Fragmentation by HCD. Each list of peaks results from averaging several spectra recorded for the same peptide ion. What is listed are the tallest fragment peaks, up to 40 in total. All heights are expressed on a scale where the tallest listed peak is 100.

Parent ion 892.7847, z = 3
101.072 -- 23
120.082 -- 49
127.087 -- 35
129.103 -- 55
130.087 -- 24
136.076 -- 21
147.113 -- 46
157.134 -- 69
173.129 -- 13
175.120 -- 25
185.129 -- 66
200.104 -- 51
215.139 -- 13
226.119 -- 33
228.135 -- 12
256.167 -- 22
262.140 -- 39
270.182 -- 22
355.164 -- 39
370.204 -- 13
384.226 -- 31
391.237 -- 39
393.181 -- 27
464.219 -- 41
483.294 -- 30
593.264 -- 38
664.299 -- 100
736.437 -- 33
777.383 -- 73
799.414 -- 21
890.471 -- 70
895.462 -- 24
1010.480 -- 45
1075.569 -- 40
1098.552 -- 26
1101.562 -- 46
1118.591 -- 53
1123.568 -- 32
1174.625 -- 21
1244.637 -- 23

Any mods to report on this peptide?
Yes, it bears carboxylation on E14.

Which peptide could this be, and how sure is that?
AIAQVGTISANSDE[Carboxy]TVGKLIAEAMDK, very high, 99%

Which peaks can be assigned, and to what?
101.072 -> imm. Q, 129.103 -> y1-H2O, 130.087 -> y1-NH3, 147.113 -> y1, 157.134 -> a2, 185.129 -> b2, 200.104 -> int AQ, 215.139 -> int TI, 228.135 -> int QV, 256.167 -> b3, 262.140 -> y2, 384.226 -> b4, 393.181 -> y3, 464.219 -> y4, 483.294 -> b5, 593.264 -> y5, 664.299 -> y6, 736.437 -> b8-H2O, 777.383 -> y7, 890.471 -> y8, 1098.552 -> b22-NH3(2+)

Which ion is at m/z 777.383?
That peak, m/z 777.383, is y7: the last 7 residues (IAEAMDK), charge 1+.

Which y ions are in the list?
y1, y2, y3, y4, y5, y6, y7 and y8.

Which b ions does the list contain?
b2, b3, b4 and b5.

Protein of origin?
Chaperonin GroEL (groEL, P0A6F5), residues 143 to 168.